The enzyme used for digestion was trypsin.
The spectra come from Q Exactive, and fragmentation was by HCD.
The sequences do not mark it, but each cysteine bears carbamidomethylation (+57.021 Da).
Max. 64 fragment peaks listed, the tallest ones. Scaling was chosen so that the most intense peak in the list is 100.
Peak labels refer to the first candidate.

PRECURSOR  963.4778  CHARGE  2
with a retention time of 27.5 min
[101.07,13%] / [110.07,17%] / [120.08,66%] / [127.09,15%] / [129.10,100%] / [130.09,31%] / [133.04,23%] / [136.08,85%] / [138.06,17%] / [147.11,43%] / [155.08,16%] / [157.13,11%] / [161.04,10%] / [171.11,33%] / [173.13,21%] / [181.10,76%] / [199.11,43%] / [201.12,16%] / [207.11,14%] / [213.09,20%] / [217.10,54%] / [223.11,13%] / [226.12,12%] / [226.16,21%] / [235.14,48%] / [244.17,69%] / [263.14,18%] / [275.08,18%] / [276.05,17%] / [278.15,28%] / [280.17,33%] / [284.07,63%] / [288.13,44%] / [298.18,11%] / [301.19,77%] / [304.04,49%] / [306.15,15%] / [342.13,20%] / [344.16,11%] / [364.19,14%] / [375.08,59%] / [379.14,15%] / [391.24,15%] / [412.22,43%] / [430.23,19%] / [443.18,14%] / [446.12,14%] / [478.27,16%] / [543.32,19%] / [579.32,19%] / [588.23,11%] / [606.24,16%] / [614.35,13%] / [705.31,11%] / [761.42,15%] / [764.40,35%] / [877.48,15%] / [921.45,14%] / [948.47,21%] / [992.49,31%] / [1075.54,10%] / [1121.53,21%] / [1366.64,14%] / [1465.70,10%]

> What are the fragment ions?
147.11 (y1 +K); 278.15 (y2 +M); 391.24 (y3 +L); 478.27 (y4 +S); 579.32 (y5 +T); 764.40 (y7 +GQ); 877.48 (y8 +L); 1366.64 (y12); 1465.70 (y13 +V); 263.14 (b2 +VY); 129.10 (y1-H2O); 130.09 (y1-NH3); 430.23 (y8-H2O(2+)); 1075.54 (y10-NH3); 235.14 (a2); 280.17 (int. PTV-H2O); 298.18 (int. PTV); 412.22 (int. PTVN); 101.07 (imm(Q)); 133.04 (imm(C(cam))); 136.08 (imm(Y))

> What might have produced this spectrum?
VYPTVNCQSLGQTSLMK [99%]

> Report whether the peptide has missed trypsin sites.
Zero missed sites.